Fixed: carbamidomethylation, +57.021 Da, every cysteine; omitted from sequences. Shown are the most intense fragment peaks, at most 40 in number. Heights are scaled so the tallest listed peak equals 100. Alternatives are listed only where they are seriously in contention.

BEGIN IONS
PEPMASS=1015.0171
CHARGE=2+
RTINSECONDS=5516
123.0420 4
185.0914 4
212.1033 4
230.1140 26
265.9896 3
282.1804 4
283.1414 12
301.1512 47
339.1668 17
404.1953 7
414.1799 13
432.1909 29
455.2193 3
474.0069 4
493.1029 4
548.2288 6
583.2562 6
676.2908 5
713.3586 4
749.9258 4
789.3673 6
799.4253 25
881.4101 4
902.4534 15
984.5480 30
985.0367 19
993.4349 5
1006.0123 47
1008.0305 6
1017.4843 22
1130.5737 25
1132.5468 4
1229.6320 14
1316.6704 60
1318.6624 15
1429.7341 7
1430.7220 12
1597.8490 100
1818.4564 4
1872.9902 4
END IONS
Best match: QTAMPAISVLDLLQDEER
Confidence in the match: 99%
Modified residues: none; Backbone bonds with an ion: 12 of 17; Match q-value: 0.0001; From protein: Afadin (rCG_29130, A6KS85); Position in protein: 1511-1528; Organism: Rattus norvegicus
Explained peaks: b2-H2O 212.1033; b2 230.1140; internal PAI 282.1804; b3-H2O 283.1414; b3 301.1512; a4 404.1953; b4-H2O 414.1799; b4 432.1909; y4 548.2288; b6-NH3 583.2562; y5 676.2908; b7 713.3586; y6 789.3673; y14^2 799.4253; y7 902.4534; precursor-H2O^2 1006.0123; y8 1017.4843; y9 1130.5737; y10 1229.6320; y11 1316.6704; y12 1429.7341; y14 1597.8490

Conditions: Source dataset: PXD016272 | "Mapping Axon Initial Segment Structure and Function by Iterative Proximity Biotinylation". Biological source: Rattus norvegicus. Sample conditions: strain: Sprague-Dawley; material: primary hippocampal neurons; extract: streptavidin pull-down of biotinylated proteins. The sample was digested using trypsin. Precursor fragmentation: HCD.